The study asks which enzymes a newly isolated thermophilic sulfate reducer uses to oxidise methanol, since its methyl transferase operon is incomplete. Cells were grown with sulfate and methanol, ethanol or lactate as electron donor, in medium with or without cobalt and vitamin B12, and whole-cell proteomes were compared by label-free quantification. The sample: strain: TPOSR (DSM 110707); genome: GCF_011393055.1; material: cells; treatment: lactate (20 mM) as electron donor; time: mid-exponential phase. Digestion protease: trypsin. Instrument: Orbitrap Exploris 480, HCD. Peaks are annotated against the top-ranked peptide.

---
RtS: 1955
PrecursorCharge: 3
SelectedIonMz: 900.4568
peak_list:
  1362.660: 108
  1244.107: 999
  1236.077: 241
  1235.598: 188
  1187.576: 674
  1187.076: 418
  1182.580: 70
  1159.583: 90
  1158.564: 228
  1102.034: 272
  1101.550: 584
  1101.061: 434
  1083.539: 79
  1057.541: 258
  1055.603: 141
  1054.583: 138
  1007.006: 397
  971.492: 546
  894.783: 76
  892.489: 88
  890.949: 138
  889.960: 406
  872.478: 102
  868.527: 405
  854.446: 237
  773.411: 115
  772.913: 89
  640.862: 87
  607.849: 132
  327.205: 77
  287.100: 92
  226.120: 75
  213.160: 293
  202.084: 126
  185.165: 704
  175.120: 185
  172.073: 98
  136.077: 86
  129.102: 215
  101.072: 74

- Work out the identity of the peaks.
  136.077 = immonium Y | 172.073 = internal NG | 175.120 = y1 | 185.165 = a2 | 213.160 = b2 | 287.100 = internal NGD | 327.205 = b3 | 607.849 = y11 2+ | 772.913 = y14 2+ | 773.411 = y14 2+ iso1 | 854.446 = y15 2+ | 889.960 = y16 2+ | 894.783 = p-NH3 3+ | 971.492 = y17 2+ | 1007.006 = y18 2+ | 1057.541 = y19 2+ | 1101.061 = y20 2+ | 1158.564 = y21 2+ | 1187.076 = y22 2+ | 1187.576 = y22 2+ iso1 | 1235.598 = y23-NH3 2+ | 1244.107 = y23 2+

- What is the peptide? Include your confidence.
  1. VINGDSTAYAYTNDLSREGLLEAAR (high)

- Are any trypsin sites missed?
  1: after R17.

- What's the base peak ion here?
  m/z 1244.107 is y23 2+: the last 23 residues (NGDSTAYAYTNDLSREGLLEAAR), charge 2+.